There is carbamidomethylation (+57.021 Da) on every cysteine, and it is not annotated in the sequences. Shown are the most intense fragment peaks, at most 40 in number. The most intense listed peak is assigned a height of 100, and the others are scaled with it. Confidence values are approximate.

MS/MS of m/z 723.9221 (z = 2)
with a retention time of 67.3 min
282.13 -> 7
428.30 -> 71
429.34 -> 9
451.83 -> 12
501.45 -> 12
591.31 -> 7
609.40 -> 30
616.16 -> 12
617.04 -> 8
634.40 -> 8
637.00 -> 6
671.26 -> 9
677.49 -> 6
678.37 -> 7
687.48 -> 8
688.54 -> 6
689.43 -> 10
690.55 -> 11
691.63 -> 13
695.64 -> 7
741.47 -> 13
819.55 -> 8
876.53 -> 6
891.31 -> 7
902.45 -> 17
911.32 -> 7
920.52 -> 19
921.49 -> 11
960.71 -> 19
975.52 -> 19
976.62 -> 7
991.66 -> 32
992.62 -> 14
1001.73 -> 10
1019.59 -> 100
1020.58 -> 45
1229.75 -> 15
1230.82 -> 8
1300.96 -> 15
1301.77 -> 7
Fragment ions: 741.47 [y7], 1019.59 [y9], 591.31 [b5], 819.55 [b7], 920.52 [b8], 1229.75 [b11], 637.00 [y12-H2O^2], 689.43 [b6-NH3], 902.45 [b8-H2O], 678.37 [a6], 428.30 [y4 or b4], 501.45 [y9-H2O^2 or b9-H2O^2], 921.49 [b8 M+1], 1020.58 [y9 M+1], 1230.82 [b11 M+1]
Assignment: RLTGYDITVPLAK, probability 0.99
Modified residues: none | Chemical formula: C66H111N17O19 | Intensity explained: 55% | Bond coverage: 6 of 12 | From protein: Pyruvate dehydrogenase (Lipoamide) e1-beta chain (pdhB, Q601D8) | Taxon: Mesomycoplasma hyopneumoniae | Neutral mass: 1445.830 Da | Termini: one end was not made by the enzyme | Stretches of unproven order: R1-G4, V9-L11, A12-K13

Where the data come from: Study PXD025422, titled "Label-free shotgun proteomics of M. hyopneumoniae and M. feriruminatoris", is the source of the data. Species listed for the study: Mesomycoplasma hyopneumoniae 232 and Mycoplasma feriruminatoris. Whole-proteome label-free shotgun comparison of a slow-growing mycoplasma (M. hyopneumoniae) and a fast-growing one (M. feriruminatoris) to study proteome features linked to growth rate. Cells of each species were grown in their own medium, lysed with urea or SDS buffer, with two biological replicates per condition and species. Sample conditions: strain: 232; material: cells; medium: Hayflick medium without glucose with 0.5% sodium pyruvate; time: 48 h growth. The proteins had been digested by trypsin. Instrument = LTQ Orbitrap Velos; fragmentation = CID. Fragments were measured at unit resolution, so match them within 0.5 m/z.